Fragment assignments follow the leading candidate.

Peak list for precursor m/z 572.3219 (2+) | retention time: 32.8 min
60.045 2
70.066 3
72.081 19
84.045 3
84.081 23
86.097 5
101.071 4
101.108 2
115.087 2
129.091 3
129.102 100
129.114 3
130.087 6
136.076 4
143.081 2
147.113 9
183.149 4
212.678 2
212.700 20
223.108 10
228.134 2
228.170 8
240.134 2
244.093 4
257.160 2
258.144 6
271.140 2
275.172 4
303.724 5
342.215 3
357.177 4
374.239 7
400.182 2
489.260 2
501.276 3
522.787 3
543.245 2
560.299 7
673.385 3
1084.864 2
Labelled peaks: 72.08 (immonium V), 84.05 (immonium E-H2O), 84.08 (immonium K-NH3), 86.10 (immonium L/I), 101.07 (immonium Q), 101.11 (immonium K), 129.10 (y1-H2O), 130.09 (y1-NH3), 147.11 (y1), 228.17 (b2), 257.16 (y2-H2O), 258.14 (y2-NH3), 275.17 (y2), 342.22 (b3), 357.18 (NEI internal), 374.24 (y3), 489.26 (y4), 522.79 (y9++), 560.30 (y5), 673.39 (y6)
Interpretation: VKNEIADVQK (99%)
Mods: none
Chemical formula: C49H86N14O17
Theoretical neutral mass: 1142.6295 Da
Precursor mass error: -0.3 ppm
Matched intensity: 74%
Bond coverage: 9 of 9
Organism: Fructobacillus tropaeoli
Stretches of unproven order: none

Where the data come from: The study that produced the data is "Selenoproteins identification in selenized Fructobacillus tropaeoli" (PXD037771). Taxon: Fructobacillus tropaeoli. Recorded for this sample: strain: CRL 2034; material: cell-free extract; medium: MRSf; time: 24 h growth; extract: size-exclusion chromatography selenium peak fraction, trypsin digest. Proteins were proteolysed with trypsin. Instrument used: Q Exactive HF. Fragmentation used: HCD.